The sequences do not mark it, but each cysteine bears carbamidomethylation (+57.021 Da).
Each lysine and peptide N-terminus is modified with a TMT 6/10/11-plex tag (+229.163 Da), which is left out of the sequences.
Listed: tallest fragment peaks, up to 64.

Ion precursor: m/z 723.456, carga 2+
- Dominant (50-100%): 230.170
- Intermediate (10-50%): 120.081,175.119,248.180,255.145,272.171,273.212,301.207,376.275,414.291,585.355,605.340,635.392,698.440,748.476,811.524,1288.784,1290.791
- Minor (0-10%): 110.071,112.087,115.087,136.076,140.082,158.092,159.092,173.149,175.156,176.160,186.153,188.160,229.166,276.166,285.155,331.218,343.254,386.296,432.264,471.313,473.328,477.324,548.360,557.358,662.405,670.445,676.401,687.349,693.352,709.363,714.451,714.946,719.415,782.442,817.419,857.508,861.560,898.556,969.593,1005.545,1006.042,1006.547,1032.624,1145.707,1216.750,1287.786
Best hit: ALGNLISATK
Confidence: 0.99
Mods: only the fixed ones | Elemental formula: C59[13C]8H118N14[15N]2O18 | Backbone bonds with an ion: 9 of 9 | Source protein: Talin 1 (TLN1, I3K0F0) | Neutral mass: 1444.897 Da
Explained peaks: 230.170 (intact tag), 301.207 (b1), 376.275 (y1), 635.392 (y4), 585.355 (b4), 414.291 (b2), 273.212 (a1), 698.440 (b5), 811.524 (b6), 748.476 (y5), 477.324 (y2), 1032.624 (y8), 471.313 (b3), 548.360 (y3), 714.946 (precursor-NH3 2+), 670.445 (a5), 1145.707 (y9), 386.296 (a2), 285.155 (internal LGN), 898.556 (b7), 861.560 (y6), 714.451 (precursor-H2O 2+), 557.358 (a4), 969.593 (b8)

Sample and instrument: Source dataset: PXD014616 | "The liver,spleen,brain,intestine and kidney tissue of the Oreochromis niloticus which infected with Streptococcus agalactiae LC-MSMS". Sample: Oreochromis niloticus niloticus. Sample details: fraction: 10. Digestion protease: trypsin. Fragmentation by HCD; spectra measured on Q Exactive.